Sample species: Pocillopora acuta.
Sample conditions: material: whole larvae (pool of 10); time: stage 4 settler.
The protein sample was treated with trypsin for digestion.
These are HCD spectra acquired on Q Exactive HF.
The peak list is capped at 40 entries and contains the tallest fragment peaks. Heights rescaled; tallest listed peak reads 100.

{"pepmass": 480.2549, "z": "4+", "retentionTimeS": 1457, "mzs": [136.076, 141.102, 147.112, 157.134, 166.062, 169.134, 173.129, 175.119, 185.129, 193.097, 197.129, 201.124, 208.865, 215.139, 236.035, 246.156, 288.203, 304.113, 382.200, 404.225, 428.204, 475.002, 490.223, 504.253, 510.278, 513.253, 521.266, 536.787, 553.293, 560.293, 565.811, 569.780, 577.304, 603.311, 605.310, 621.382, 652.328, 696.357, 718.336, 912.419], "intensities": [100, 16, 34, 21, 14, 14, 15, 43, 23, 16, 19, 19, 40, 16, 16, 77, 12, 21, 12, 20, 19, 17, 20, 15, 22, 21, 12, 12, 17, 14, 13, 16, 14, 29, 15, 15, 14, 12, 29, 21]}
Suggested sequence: KLMHQAAILGHDLEDAR
Confidence: firm, 99%
Also possible: none in contention
PTMs: none | Chemical formula: C82H136N26O25S | Theoretical neutral mass: 1916.9891 Da | Error: +0.7 ppm | Matched intensity: 37% | Cleavages seen: 10 of 16 | From protein: thioredoxin-disulfide reductase (NADPH) (PMEA_00027237, A0AAU9XQR0) | Residues whose order the peaks leave open: K1-H4, Q5-A6, A7-I8, E14-D15
Annotated peaks:
175.119 → y1 +R
246.156 → y2 +A
490.223 → y4 +ED
603.311 → y5 +L
718.336 → y6 +D
428.204 → y7^2+ +H
912.419 → y8 +G
513.253 → y9^2+ +L
605.310 → y11^2+ +AI
510.278 → b4
504.253 → y9-H2O^2+
696.357 → y13-NH3^2+
382.200 → b7-NH3^2+